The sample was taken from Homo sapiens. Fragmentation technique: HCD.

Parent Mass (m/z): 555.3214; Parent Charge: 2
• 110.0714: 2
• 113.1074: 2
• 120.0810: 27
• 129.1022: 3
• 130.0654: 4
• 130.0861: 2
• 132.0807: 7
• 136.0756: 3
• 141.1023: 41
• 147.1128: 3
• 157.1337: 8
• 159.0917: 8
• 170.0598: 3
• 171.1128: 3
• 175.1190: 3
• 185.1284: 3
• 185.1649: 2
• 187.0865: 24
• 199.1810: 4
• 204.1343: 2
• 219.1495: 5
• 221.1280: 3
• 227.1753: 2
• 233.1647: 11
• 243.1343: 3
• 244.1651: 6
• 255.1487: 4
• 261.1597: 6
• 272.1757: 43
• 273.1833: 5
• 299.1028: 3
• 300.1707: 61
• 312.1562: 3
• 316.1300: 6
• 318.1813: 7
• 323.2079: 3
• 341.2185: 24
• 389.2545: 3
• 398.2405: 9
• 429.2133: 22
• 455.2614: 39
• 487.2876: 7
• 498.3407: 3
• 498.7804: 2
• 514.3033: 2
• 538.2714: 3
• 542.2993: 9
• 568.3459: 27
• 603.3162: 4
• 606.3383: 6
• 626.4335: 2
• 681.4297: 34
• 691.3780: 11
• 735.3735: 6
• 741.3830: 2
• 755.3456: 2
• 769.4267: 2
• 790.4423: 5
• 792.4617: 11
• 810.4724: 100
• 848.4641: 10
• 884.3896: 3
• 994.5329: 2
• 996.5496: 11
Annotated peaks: y(1)-H2O 129.1022; y(1)-NH3 130.0861; y(1) 147.1128; immonium W 159.0917; int. IG 171.1128; int. LI-CO 199.1810; int. LI 227.1753; int. EL 243.1343; y(2) 244.1651; a(2) 272.1757; b(2) 300.1707; int. WE 316.1300; y(3)-H2O 323.2079; y(3) 341.2185; y(4) 398.2405; b(3) 429.2133; y(5) 455.2614; y(9) 2+ 498.7804; a(4) 514.3033; b(4) 542.2993; y(6) 568.3459; y(7) 681.4297; b(7) 769.4267; y(8)-H2O 792.4617; y(8) 810.4724; b(8)-H2O 848.4641; y(9) 996.5496
Rank 1: LWELIGGPPK
ID confidence: confident
Could also be: n/a
Formula: C54H84N12O13
Precursor mass error: +0.1 ppm
Intensity explained: 66%
Species: Homo sapiens